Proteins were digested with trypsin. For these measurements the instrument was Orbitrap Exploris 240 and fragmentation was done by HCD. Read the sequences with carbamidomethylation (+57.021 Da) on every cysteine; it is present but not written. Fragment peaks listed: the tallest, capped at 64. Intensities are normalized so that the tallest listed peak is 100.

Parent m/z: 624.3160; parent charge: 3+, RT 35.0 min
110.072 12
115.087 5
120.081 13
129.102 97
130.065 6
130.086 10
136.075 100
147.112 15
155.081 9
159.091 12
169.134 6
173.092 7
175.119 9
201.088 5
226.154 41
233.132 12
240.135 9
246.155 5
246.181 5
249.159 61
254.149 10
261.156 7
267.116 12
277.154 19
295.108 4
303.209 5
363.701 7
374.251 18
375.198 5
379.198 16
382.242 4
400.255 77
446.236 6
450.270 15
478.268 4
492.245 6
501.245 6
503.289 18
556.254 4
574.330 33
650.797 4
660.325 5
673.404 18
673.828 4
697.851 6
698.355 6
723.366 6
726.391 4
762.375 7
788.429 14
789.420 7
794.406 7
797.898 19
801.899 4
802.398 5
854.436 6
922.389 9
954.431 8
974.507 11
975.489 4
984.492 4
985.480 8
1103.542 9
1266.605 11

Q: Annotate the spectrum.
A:
147.112	y1
303.209	y2
374.251	y3
503.289	y4
574.330	y5
673.404	y6
788.429	y7
974.507	y8
1103.542	y9
1266.605	y10
697.851	y11^2
762.375	y12^2
797.898	y13^2
854.436	y14^2
277.154	b2
129.102	y1-18
130.086	y1-17
249.159	a2
173.092	int AE-28
201.088	int AE
492.245	int AEKY
136.075	Imm-Y
159.091	Imm-W
698.355	y11^2 13C

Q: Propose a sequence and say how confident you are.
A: YLAEKYEWDVAEARK
Probability: 99%

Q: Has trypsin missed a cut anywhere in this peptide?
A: 2, namely after K5 and R14.